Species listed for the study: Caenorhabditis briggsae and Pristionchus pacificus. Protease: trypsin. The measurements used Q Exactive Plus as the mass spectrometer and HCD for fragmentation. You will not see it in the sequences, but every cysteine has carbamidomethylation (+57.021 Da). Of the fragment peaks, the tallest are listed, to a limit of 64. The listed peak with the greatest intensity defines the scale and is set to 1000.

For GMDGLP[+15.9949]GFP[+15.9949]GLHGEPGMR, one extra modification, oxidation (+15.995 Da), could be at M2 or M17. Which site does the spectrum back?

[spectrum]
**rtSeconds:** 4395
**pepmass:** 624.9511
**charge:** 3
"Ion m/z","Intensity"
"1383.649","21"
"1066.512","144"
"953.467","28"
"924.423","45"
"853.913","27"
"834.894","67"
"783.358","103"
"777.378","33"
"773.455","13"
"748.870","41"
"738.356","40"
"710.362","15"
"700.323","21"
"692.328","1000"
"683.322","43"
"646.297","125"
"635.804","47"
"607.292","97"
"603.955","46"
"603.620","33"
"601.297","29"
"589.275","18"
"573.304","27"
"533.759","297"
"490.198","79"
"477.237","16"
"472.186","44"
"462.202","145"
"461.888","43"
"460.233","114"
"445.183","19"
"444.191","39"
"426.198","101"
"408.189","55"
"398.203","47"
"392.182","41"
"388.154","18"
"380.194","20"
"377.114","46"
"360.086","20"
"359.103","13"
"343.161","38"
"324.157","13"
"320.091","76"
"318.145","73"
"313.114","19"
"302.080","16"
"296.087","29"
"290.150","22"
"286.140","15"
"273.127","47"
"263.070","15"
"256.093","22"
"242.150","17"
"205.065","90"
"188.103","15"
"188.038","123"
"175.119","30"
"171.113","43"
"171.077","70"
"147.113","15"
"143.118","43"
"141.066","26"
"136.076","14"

The modification sits at M2, so the peptide is GM[+15.9949]DGLP[+15.9949]GFP[+15.9949]GLHGEPGMR. A modification at M2 accounts for y10++ at 533.759, y13++ at 692.328 and y10 at 1066.512, whereas one at M17 does not.

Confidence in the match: 90%
Peak assignments: 175.119 y1; 460.233 y4; 589.275 y5; 646.297 y6; 783.358 y7; 392.182 y7++; 953.467 y9; 477.237 y9++; 1066.512 y10; 533.759 y10++; 607.292 y11++; 635.804 y12++; 1383.649 y13; 692.328 y13++; 748.870 y14++; 777.378 y15++; 834.894 y16++; 205.065 b2; 320.091 b3; 377.114 b4; 490.198 b5; 286.140 y5-H2O++; 683.322 y13-H2O++; 141.066 b2-CH4SO; 256.093 b3-CH4SO; 302.080 b3-H2O; 313.114 b4-CH4SO; 359.103 b4-H2O; 426.198 b5-CH4SO; 472.186 b5-H2O; 462.202 a5; 603.620 prec-CH4SO+++; 143.118 int GL-CO; 171.077 int P[+15.9949]G; 171.113 int GL; 263.070 int M[+15.9949]D; 318.145 int P[+15.9949]GF; 601.297 int P[+15.9949]GFP[+15.9949]GL; 603.955 prec-CH4SO+++ isotope